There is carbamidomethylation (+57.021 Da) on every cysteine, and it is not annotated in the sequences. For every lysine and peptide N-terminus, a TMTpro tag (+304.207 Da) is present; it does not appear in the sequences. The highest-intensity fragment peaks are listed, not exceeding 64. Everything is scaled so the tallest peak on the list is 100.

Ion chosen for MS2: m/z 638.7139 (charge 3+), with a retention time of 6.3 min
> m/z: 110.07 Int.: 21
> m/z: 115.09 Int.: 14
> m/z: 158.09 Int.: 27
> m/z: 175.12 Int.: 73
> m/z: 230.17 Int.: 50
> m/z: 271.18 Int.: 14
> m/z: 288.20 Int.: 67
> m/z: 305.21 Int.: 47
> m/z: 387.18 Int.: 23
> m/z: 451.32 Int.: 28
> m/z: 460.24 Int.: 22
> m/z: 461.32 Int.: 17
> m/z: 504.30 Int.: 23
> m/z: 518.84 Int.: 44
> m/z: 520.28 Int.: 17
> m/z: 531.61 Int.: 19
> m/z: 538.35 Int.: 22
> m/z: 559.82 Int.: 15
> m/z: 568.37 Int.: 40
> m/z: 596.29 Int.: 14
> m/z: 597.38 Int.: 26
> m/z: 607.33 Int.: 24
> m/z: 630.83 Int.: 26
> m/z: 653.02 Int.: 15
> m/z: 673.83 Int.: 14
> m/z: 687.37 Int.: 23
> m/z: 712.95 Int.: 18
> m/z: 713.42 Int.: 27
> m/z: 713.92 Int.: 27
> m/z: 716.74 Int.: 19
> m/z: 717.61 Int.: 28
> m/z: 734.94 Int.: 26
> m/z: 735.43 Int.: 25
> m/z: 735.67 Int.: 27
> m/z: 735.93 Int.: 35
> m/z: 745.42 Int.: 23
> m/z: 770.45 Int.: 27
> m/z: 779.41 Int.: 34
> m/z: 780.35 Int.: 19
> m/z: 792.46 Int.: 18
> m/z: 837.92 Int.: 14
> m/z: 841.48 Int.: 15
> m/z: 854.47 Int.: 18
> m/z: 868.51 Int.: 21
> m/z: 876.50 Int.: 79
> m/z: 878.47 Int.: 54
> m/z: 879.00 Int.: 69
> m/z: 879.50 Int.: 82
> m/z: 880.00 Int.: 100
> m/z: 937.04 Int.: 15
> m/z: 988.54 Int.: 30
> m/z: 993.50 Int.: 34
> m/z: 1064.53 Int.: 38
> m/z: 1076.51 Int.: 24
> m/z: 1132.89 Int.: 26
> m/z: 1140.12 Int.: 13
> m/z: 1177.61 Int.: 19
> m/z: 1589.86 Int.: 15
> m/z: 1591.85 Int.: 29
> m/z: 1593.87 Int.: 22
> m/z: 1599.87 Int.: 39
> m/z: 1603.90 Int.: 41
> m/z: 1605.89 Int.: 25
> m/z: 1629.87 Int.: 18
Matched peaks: 175.12 is y1 | 288.20 is y2 | 779.41 is y6 | 878.47 is y7 | 993.50 is y8 | 1064.53 is y9 | 1177.61 is y10 | 461.32 is b3^2 | 518.84 is b4^2 | 568.37 is b5^2 | 713.92 is b7^2 | 158.09 is y1-17 | 271.18 is y2-17 | 305.21 is intact tag
Best candidate: KLADVYQAELR
Confidence: 99%
Modified residues: only the fixed ones
Chemical formula: C74[13C]14H146N18[15N]4O24
Theoretical neutral mass: 1913.1231 Da
Precursor error: -1.7 ppm
Explained intensity: 28%
Cleavages seen: 8 of 10
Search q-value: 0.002
Organism: Homo sapiens
Observed mass: 1913.120 Da

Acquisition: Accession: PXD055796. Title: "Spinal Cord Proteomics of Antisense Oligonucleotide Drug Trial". Species of origin: Homo sapiens. Recorded for this sample: run type: fraction series; material: spinal cord tissue; extract: high-pH reversed-phase peptide fraction; fraction: 05. The proteins had been digested by trypsin. Data were collected with HCD fragmentation on Orbitrap Astral.